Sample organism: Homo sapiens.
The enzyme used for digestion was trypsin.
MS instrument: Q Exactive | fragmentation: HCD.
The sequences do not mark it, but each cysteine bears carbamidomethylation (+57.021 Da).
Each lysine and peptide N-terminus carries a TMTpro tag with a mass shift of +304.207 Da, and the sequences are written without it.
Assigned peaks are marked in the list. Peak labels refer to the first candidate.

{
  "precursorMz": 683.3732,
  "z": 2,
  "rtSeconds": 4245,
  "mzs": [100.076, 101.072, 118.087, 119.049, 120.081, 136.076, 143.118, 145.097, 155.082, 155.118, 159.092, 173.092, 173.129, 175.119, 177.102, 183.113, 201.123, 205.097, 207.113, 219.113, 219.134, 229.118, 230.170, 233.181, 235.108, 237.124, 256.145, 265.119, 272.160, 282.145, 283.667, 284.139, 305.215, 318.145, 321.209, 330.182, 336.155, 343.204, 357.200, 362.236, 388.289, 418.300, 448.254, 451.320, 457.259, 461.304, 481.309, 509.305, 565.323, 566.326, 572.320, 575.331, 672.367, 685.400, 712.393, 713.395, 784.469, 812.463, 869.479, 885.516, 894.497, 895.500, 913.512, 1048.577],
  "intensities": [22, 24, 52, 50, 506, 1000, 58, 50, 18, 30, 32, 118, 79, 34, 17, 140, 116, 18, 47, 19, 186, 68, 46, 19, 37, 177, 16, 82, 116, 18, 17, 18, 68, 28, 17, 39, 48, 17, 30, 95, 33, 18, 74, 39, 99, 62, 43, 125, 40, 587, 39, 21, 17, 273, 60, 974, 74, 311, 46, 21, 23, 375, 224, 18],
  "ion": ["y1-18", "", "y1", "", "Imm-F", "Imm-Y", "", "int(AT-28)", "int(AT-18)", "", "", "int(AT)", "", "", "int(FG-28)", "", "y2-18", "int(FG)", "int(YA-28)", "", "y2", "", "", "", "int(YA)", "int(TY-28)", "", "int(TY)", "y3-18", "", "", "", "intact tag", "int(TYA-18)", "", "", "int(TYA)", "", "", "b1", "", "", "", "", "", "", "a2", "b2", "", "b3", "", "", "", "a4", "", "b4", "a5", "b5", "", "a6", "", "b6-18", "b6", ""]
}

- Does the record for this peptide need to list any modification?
  No, nothing to report.

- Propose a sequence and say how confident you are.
  GFGFVTYATV
How sure: 99%

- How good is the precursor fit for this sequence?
  The expected m/z is 683.3723, making the error +1.3 ppm.